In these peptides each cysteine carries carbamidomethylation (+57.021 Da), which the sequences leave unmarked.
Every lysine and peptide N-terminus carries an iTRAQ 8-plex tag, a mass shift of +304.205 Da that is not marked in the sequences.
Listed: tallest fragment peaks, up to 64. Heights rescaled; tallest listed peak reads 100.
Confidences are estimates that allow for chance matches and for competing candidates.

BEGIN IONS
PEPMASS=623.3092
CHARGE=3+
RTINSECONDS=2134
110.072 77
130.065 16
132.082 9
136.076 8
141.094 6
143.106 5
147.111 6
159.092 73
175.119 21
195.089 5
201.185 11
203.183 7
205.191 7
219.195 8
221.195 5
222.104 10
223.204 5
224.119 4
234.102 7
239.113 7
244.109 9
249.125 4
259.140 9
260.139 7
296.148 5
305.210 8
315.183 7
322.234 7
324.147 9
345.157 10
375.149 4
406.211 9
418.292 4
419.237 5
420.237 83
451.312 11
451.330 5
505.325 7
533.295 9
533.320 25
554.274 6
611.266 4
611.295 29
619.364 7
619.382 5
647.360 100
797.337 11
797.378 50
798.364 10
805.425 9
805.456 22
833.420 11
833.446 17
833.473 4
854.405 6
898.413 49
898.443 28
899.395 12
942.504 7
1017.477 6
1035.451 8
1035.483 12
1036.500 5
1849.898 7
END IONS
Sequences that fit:
- DLNWHTWGMFTR: 99%
Mods: only the fixed ones; Calculated monoisotopic mass: 1866.9142 Da; Precursor error: -4.5 ppm; Explained intensity: 66%; Bond coverage: 9 of 11; From protein: P-type domain-containing protein (SI, A0ABI7WVT0); Residues: 1127-1138; Residues the ladder does not order: M9-T11
What each peak is:
175.119: y1
554.274: y4
611.295: y5
797.378: y6
898.413: y7
1035.483: y8
420.237: b1
533.320: b2
647.360: b3
833.446: b4
259.140: y2-NH3
406.211: y3-NH3
1017.477: y8-H2O
505.325: a2
619.364: a3
239.113: int HT
244.109: int WG
296.148: int WH-CO
324.147: int WH
345.157: int TWG
375.149: int WGM
611.266: int WHTW
110.072: Imm-H
159.092: Imm-W
305.210: whole tag

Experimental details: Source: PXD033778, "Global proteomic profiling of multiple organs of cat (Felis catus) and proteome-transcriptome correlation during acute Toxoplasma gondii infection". Derived from Felis catus. Conditions of this sample: time: 7 days post-infection. Proteins were subjected to digestion with trypsin. Note that the instrument was TripleTOF 5600.